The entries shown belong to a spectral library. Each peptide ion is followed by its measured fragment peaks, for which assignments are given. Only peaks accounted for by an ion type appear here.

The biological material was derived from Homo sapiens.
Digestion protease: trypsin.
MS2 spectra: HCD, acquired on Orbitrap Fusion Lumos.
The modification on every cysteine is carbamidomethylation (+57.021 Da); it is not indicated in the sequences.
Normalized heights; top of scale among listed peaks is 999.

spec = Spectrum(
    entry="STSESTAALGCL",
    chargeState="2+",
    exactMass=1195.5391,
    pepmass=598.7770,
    mass_to_charge=np.array([132.1018, 133.0430, 161.0922, 171.0766, 189.0871, 244.1296, 258.1088, 274.1222, 292.1329, 331.1440, 349.1545, 387.1513, 405.1638, 462.2382, 533.2759, 604.3127, 646.2689, 664.2783, 717.3051, 735.3172, 830.3875, 848.4012, 887.4124, 1008.4650]),
    rel=np.array([244, 367, 107, 177, 222, 112, 215, 163, 909, 246, 999, 219, 140, 612, 364, 210, 181, 176, 431, 372, 183, 240, 104, 102]),
    ann=["y1", "immonium C(cam)", "a2", "b2-H2O", "b2", "TAA internal", "b3-H2O", "y2-H2O", "y2", "y3-H2O", "y3", "b4-H2O", "b4", "y4", "y5", "y6", "b7-H2O", "b7", "b8-H2O", "b8", "b9-H2O", "b9", "b10-H2O", "y10"]
)
Est. probability: 99%